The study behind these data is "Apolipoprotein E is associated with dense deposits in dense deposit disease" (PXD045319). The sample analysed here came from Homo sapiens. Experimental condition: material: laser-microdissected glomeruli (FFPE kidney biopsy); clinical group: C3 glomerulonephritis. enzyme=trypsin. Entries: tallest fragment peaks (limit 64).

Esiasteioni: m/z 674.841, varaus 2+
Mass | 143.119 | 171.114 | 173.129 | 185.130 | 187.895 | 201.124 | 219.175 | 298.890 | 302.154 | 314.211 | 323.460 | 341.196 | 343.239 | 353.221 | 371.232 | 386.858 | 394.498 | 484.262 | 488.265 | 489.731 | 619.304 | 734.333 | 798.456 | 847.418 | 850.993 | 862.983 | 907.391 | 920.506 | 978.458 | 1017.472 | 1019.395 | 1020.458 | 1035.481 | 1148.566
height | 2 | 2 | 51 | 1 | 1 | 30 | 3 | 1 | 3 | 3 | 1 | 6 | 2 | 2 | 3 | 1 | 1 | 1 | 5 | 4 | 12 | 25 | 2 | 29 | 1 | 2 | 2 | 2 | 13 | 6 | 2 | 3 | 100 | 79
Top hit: SIIGMIDMFH[Carbamidomethyl]K (75%)
Ions assigned: 143.119 is int IG-CO | 171.114 is int IG | 173.129 is a2 | 201.124 is b2 | 302.154 is int IGM | 314.211 is b3 | 341.196 is y2 | 353.221 is b4-H2O | 371.232 is b4 | 484.262 is b5-H2O | 488.265 is y3 | 489.731 is y7²⁺ | 619.304 is y4 | 734.333 is y5 | 847.418 is y6 | 978.458 is y7 | 1017.472 is y8-H2O | 1035.481 is y8 | 1148.566 is y9